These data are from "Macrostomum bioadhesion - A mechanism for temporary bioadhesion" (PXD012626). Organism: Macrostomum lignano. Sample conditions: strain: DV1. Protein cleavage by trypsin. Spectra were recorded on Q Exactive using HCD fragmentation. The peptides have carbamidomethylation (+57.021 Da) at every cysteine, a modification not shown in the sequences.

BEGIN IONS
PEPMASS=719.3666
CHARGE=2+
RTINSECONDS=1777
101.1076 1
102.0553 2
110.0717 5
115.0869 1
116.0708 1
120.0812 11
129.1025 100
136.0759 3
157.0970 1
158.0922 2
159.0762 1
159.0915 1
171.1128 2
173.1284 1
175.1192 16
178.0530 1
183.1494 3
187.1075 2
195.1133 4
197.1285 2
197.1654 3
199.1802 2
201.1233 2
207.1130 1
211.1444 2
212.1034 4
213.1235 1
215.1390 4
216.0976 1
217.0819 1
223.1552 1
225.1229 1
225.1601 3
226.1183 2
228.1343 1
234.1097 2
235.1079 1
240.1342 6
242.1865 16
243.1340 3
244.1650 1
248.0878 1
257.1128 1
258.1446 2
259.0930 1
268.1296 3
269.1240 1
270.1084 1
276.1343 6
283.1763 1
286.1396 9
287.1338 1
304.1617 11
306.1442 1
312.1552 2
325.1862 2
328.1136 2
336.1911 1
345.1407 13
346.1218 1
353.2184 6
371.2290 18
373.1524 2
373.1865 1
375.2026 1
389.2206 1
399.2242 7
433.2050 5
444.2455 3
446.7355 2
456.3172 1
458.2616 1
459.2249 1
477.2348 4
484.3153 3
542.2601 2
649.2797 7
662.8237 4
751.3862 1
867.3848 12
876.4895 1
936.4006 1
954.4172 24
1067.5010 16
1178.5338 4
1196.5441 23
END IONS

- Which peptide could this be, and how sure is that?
  #1 LKELSFASEEER 0.99

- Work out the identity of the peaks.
  101.1076 -> imm K | 102.0553 -> imm E | 120.0812 -> imm F | 158.0922 -> y1-NH3 | 159.0762 -> internal AS | 173.1284 -> internal LS-CO | 175.1192 -> y1 | 201.1233 -> internal LS | 207.1130 -> internal SF-CO | 215.1390 -> internal EL-CO | 217.0819 -> internal SE | 225.1229 -> internal EL-H2O | 225.1601 -> b2-NH3 | 235.1079 -> internal SF | 240.1342 -> internal KE-H2O | 242.1865 -> b2 | 243.1340 -> internal EL | 258.1446 -> internal KE | 259.0930 -> internal EE | 287.1338 -> y2-NH3 | 304.1617 -> y2 | 306.1442 -> internal SFA | 328.1136 -> internal SEE-H2O | 346.1218 -> internal SEE | 353.2184 -> b3-H2O | 371.2290 -> b3 | 433.2050 -> y3 | 456.3172 -> a4 | 458.2616 -> internal KELS | 477.2348 -> internal ELSF | 484.3153 -> b4 | 649.2797 -> y5 | 662.8237 -> y11 2+ | 867.3848 -> y7 | 876.4895 -> b8 | 936.4006 -> y8-H2O | 954.4172 -> y8 | 1067.5010 -> y9 | 1178.5338 -> y10-H2O | 1196.5441 -> y10